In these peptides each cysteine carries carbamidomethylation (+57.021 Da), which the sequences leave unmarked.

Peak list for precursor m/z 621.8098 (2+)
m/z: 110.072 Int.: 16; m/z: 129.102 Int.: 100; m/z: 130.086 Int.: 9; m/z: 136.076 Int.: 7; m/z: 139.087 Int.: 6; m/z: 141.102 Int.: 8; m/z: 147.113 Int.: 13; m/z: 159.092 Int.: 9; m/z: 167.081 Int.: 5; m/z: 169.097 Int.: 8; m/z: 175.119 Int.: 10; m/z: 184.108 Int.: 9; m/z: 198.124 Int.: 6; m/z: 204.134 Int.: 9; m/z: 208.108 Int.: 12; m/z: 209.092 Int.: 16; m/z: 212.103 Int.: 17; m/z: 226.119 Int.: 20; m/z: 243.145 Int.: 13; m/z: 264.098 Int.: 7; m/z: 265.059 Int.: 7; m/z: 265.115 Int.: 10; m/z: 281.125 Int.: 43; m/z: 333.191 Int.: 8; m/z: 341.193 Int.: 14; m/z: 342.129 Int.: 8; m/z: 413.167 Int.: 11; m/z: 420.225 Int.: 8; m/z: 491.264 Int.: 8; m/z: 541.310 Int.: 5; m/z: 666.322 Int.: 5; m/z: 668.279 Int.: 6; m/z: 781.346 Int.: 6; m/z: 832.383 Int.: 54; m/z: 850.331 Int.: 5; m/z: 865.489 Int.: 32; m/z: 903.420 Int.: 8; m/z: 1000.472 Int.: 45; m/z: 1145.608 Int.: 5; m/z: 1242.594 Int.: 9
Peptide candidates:
* KNPAPDEASWK: 0.99
Mods: none; Theoretical neutral mass: 1241.6041 Da; Precursor mass error: +0.8 ppm; Backbone bonds with an ion: 7 of 10; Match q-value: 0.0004; Protein: SFRICE_019123 (LOC118273956, A0A2H1WQ65); Protein positions: 94-104; Neutral mass: 1241.605 Da
Fragment matches: y1-H2O at 129.102; y1-NH3 at 130.086; y1 at 147.113; imm. W at 159.092; b2-NH3 at 226.119; b2 at 243.145; y2 at 333.191; PDE internal at 342.129; APDE internal at 413.167; y3 at 420.225; y4 at 491.264; y7 at 832.383; y8 at 903.420; y9 at 1000.472

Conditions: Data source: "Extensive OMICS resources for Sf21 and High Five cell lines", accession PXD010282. Species listed for the study: Spodoptera frugiperda and Trichoplusia ni. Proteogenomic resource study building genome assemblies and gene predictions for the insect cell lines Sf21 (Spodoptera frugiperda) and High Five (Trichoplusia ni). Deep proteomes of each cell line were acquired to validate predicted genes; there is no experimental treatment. Conditions of this sample: strain: Sf21; material: cells; extract: tryptic peptides, high pH reversed-phase prefractionated; method: MaxQuant Andromeda peak list, HCD FTMS. Proteins were subjected to digestion with trypsin. The peak lists were processed by MaxQuant, which moves fragments of known charge to their 1+ m/z.